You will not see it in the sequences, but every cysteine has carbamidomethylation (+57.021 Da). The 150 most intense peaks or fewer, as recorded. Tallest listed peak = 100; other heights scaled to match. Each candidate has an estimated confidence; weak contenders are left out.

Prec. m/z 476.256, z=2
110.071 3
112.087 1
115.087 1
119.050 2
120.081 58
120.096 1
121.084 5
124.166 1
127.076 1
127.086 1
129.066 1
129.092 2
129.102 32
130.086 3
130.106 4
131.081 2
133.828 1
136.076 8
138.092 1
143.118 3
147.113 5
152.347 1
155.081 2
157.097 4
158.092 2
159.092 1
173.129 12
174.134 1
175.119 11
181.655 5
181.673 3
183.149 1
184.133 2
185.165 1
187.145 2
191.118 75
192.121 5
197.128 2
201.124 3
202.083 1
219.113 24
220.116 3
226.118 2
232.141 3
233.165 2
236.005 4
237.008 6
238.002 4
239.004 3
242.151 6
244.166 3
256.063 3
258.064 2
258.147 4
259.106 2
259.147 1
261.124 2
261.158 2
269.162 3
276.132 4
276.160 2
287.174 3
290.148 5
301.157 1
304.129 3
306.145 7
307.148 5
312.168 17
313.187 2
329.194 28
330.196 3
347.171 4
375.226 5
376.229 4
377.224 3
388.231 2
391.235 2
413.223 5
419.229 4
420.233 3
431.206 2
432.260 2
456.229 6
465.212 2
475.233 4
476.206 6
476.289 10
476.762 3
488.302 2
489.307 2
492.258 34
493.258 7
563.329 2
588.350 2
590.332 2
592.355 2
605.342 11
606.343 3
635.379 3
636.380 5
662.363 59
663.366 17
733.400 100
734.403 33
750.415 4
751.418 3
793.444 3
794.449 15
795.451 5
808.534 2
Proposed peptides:
1) AFAGLYPGR, very high, 99%
Elemental formula: C45H66N12O11; Theoretical neutral mass: 950.4974 Da; Matched intensity: 65%; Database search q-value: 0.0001; Source protein: Probable lipase LipD (lipD, P95290); Position in protein: 52-60; Observed mass: 950.497 Da; Residues whose order the peaks leave open: A1-F2
Ions assigned: 733.400 = y(7); 191.118 = a(2); 662.363 = y(6); 120.081 = F immonium; 492.258 = y(4); 734.403 = y(7) iso1; 329.194 = y(3); 219.113 = b(2); 312.168 = y(3)-NH3; 663.366 = y(6) iso1; 175.119 = y(1); 605.342 = y(5); 136.076 = Y immonium; 493.258 = y(4) iso1; 242.151 = internal AGL; 192.121 = a(2) iso1; 290.148 = b(3); 121.084 = F immonium iso1; 347.171 = b(4); 276.132 = internal FAG; 232.141 = y(2); 606.343 = y(5) iso1; 330.196 = y(3) iso1; 220.116 = b(2) iso1; 158.092 = y(1)-NH3; 261.124 = internal YP; 155.081 = internal PG; 129.066 = internal AG; 127.086 = internal PG-CO; 112.087 = R-NH3 immonium

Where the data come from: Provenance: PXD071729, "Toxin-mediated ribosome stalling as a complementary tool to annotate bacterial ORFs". The sample derives from Mycobacterium tuberculosis H37Rv. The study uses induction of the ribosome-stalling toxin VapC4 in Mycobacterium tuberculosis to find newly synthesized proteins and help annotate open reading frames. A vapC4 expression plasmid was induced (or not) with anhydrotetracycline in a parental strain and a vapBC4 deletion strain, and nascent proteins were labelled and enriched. Digested with trypsin. Spectra were acquired on Orbitrap Eclipse.